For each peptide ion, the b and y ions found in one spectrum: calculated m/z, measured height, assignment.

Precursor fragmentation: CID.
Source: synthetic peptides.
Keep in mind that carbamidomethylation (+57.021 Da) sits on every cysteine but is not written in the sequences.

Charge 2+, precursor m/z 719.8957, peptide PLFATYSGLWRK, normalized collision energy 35
BEGIN PEAKS
[614.827,999] = y10^2+
[1010.542,715] = y8
[746.431,693] = y6
[909.494,684] = y7
[1081.579,535] = y9
[1228.647,493] = y10
[659.399,396] = y5
[646.843,329] = b11^2+
[671.369,316] = y11^2+
[358.213,315] = b3
[429.250,186] = b4
[489.293,161] = y3
[530.297,126] = b5
[693.361,108] = b6
[211.144,102] = b2
[602.377,97] = y4
[303.214,84] = y2
[1292.679,67] = b11
[950.498,59] = b9
[780.393,54] = b7
[505.775,37] = y8^2+
[541.293,32] = y9^2+
[1341.731,30] = y11
[1136.578,28] = b10
[455.251,21] = y7^2+
[837.414,19] = b8
END PEAKS

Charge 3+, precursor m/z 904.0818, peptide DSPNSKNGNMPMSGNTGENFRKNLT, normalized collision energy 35
BEGIN PEAKS
[833.404,999] = y15^2+
[1041.478,821] = y19^2+
[892.500,443] = y7
[984.457,362] = y18^2+
[1105.526,263] = y20^2+
[1149.042,253] = y21^2+
[845.351,209] = b17^2+
[719.358,185] = y13^2+
[1045.437,147] = b10
[1078.564,146] = y9
[1254.590,110] = y23^2+
[816.841,103] = b16^2+
[914.396,92] = b9
[1182.526,91] = b22^2+
[784.878,84] = y14^2+
[778.457,82] = y6
[743.332,80] = b7
[631.389,75] = y5
[1179.612,72] = y10
[590.309,70] = y10^2+
[675.842,68] = y12^2+
[955.946,68] = y17^2+
[446.754,67] = y7^2+
[1437.708,67] = y13
[1350.676,63] = y12
[709.295,56] = b14^2+
[1021.543,51] = y8
[647.331,50] = y11^2+
[1118.479,49] = b21^2+
[1293.655,48] = y11
[501.194,47] = b5
[1239.548,45] = b23^2+
[539.786,44] = y9^2+
[571.748,42] = b11^2+
[629.289,40] = b6
[1665.801,36] = y15
[966.894,32] = b19^2+
[1273.530,29] = b12
[680.785,28] = b13^2+
[1040.428,27] = b20^2+
[1296.090,26] = b24^2+
[523.222,25] = b10^2+
[316.198,24] = y5^2+
[475.287,23] = y4
[1417.583,22] = b14
[909.873,20] = b18^2+
[414.162,20] = b4
[1360.562,19] = b13
[637.269,17] = b12^2+
[511.275,15] = y8^2+
[1531.626,14] = b15
[300.119,14] = b3
[1568.749,11] = y14
[457.702,10] = b9^2+
[315.148,10] = b6^2+
[1142.490,6] = b11
[1632.674,6] = b16
[372.170,6] = b7^2+
[347.193,6] = y3
[1818.738,5] = b18
[1796.842,1] = y16
[1967.906,1] = y18
[1689.696,1] = b17
END PEAKS

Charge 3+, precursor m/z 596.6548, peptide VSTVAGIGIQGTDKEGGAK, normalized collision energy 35
BEGIN PEAKS
[801.428,999] = y17^2+
[665.852,910] = y14^2+
[701.370,785] = y15^2+
[750.904,400] = y16^2+
[580.799,277] = y12^2+
[844.944,268] = y18^2+
[552.288,90] = y11^2+
[637.341,77] = y13^2+
[458.261,72] = b5
[387.224,62] = b4
[187.108,48] = b2
[431.717,39] = y9^2+
[495.746,29] = y10^2+
[628.366,27] = b7
[288.155,15] = b3
[403.206,14] = y8^2+
[685.388,13] = b8
[589.330,13] = y6
[515.282,12] = b6
[295.169,9] = y6^2+
[757.396,8] = b16^2+
[926.531,7] = b10
[990.485,7] = y10
[461.235,7] = y5
[332.193,6] = y4
[704.357,5] = y7
[798.472,5] = b9
[805.405,4] = y8
[275.171,2] = y3
[1199.627,2] = b13
[821.426,2] = b18^2+
[218.150,1] = y2
[1160.591,1] = y12
[231.121,1] = y5^2+
[983.552,1] = b11
END PEAKS

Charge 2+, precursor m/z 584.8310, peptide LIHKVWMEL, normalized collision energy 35
BEGIN PEAKS
[471.747,999] = y7^2+
[519.284,392] = b8^2+
[942.487,160] = y7
[528.289,158] = y8^2+
[908.518,116] = b7
[805.428,110] = y6
[777.477,84] = b6
[364.234,70] = b3
[261.145,58] = y2
[392.185,47] = y3
[492.329,40] = b4
[454.762,36] = b7^2+
[591.398,31] = b5
[227.175,27] = b2
[1037.560,23] = b8
[677.333,17] = y5
[578.264,10] = y4
[1055.571,7] = y8
[389.242,6] = b6^2+
[403.217,3] = y6^2+
[296.202,3] = b5^2+
END PEAKS

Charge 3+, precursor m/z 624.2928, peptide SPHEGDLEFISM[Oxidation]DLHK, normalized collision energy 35
BEGIN PEAKS
[563.264,999] = b10^2+
[746.350,57] = y6
[775.364,33] = y13^2+
[843.893,29] = y14^2+
[862.883,20] = b15^2+
[710.842,18] = y12^2+
[859.434,14] = y7
[682.332,13] = y11^2+
[865.369,13] = b8
[430.221,12] = y7^2+
[1012.437,12] = b9
[503.755,11] = y8^2+
[506.722,10] = b9^2+
[373.679,8] = y6^2+
[659.318,7] = y5
[1006.503,7] = y8
[397.256,6] = y3
[512.283,4] = y4
[284.172,4] = y2
[736.326,4] = b7
[737.811,4] = b13^2+
[1125.521,2] = b10
[433.188,2] = b8^2+
[322.151,2] = b3
[451.194,2] = b4
[568.276,2] = y9^2+
[794.353,2] = b14^2+
[330.163,1] = y5^2+
[508.215,1] = b5
[680.298,1] = b12^2+
[185.092,1] = b2
[892.420,1] = y15^2+
[1212.553,1] = b11
[312.125,1] = b6^2+
[226.100,1] = b4^2+
[1135.545,1] = y9
[199.132,1] = y3^2+
[256.645,1] = y4^2+
[1420.678,1] = y12
[1248.629,1] = y10
[1359.589,1] = b12
END PEAKS

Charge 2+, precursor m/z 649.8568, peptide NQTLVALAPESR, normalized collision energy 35
BEGIN PEAKS
[488.246,999] = y4
[559.283,820] = y5
[811.467,621] = b8
[842.473,524] = y8
[743.405,420] = y7
[740.430,390] = b7
[672.367,278] = y6
[556.309,252] = b5
[627.346,225] = b6
[1056.605,170] = y10
[457.241,89] = b4
[955.557,79] = y9
[243.109,70] = b2
[592.835,48] = y11^2+
[1037.563,46] = b10
[262.151,35] = y2
[344.156,33] = b3
[1124.595,26] = b11
[391.194,12] = y3
[908.520,11] = b9
[478.282,9] = y9^2+
[372.206,8] = y7^2+
END PEAKS